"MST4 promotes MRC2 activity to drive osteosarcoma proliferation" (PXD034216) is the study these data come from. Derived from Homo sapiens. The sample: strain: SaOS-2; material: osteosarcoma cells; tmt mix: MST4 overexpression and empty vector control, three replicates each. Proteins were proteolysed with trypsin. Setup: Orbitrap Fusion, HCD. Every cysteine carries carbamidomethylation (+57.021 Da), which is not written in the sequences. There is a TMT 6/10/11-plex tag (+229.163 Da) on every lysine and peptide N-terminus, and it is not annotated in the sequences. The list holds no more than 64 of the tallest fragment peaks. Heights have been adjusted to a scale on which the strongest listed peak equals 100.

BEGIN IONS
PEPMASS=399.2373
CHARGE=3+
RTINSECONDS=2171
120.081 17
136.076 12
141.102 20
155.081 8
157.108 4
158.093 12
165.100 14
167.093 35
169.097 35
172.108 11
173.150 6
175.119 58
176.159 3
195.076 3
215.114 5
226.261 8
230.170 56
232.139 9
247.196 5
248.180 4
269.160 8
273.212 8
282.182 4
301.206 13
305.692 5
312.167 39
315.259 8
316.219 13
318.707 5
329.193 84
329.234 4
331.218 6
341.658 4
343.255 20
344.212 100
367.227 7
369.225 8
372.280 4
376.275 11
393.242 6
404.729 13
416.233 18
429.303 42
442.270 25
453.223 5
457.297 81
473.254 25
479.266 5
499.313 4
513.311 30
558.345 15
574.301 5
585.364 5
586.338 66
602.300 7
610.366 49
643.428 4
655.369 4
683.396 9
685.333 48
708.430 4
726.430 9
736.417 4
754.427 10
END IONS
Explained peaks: 344.212: b1 | 329.193: y3 | 457.297: b2 | 586.338: b3 | 175.119: y1 | 230.170: tag ion | 610.366: y6 | 429.303: a2 | 312.167: y3-NH3 | 169.097: PA internal | 513.311: y5 | 141.102: PA-CO internal | 558.345: a3 | 165.100: y3²⁺ | 316.219: a1 | 158.093: y1-NH3 | 754.427: b5 | 726.430: a5 | 232.139: y2 | 683.396: b4 | 155.081: PG internal | 215.114: y2-NH3 | 736.417: b5-H2O | 282.182: PAL internal | 157.108: y1-H2O
Proposed sequence: NLEPALPGR
How sure: 0.99
Also possible: n/a
Mods: only the fixed ones; Calculated mass: 1194.6924 Da; Error: -1.9 ppm; Matched intensity: 66%; Protein match: Mortality factor 4-like protein 2 (MORF4L2, Q15014); Observed mass: 1194.690 Da; Order taken from the database: none